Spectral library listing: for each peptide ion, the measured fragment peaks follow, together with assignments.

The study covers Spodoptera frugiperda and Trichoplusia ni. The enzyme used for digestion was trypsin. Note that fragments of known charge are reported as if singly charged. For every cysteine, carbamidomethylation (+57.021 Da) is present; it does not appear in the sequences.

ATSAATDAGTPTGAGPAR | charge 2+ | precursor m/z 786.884
{155.082, 3}(b2-H2O) {159.076, 2}(internal SA) {173.093, 8}(b2) {175.118, 3}(y1) {178.237, 6}
{224.103, 10} {230.112, 5}(internal SAA) {242.114, 19}(b3-H2O) {260.124, 5}(b3) {288.119, 4}(internal ATD)
{295.139, 5} {313.150, 24}(b4-H2O) {331.161, 9}(b4) {343.208, 2}(y3) {357.178, 4}(internal GTPT)
{384.188, 10}(b5-H2O) {400.228, 10}(y4) {402.198, 5}(b5) {428.175, 3} {485.236, 5}(b6-H2O)
{499.219, 6} {528.287, 7}(y6) {600.264, 6}(b7-H2O) {709.365, 3}(y8-NH3) {726.390, 100}(y8)
{827.440, 17}(y9) {866.448, 8}(y10-H2O) {884.459, 87}(y10) {937.474, 4} {955.497, 62}(y11)
{1052.515, 5}(y12-H2O) {1053.498, 3}(y12-NH3) {1070.524, 65}(y12) {1153.559, 9}(y13-H2O) {1171.571, 82}(y13)
{1224.606, 6}(y14-H2O) {1242.608, 45}(y14) {1313.638, 9}(y15) {1400.692, 3} {1401.667, 3}
Posterior probability: 99%

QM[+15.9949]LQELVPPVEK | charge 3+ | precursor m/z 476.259
{120.081, 1} {129.102, 3}(y1-H2O) {147.113, 3}(y1) {169.133, 3}(internal VP-CO) {195.075, 1}
{197.129, 4}(internal VP) {240.136, 1} {241.081, 1} {242.149, 3}(internal LQ) {258.108, 3}(internal QE)
{258.144, 2}(y2-H2O) {259.075, 3}(b2-NH3) {276.102, 4}(b2) {276.155, 3}(y2) {294.182, 3}(internal VPP)
{326.171, 3}(internal PVE) {345.134, 1} {371.193, 4}(internal LQE) {372.160, 3}(b3-NH3) {389.185, 7}(b3)
{423.225, 6}(internal PPVE) {441.235, 10} {472.277, 18}(y4) {499.237, 2}(b4-H2O) {500.218, 6}(b4-NH3)
{517.244, 5}(b4) {518.235, 1} {551.321, 4}(y5-H2O) {569.330, 100}(y5) {628.275, 6}(b5-H2O)
{629.262, 10}(b5-NH3) {646.286, 27}(b5) {668.396, 8}(y6) {679.353, 1} {741.361, 4}(b6-H2O)
{759.372, 9}(b6)
Posterior probability: 99%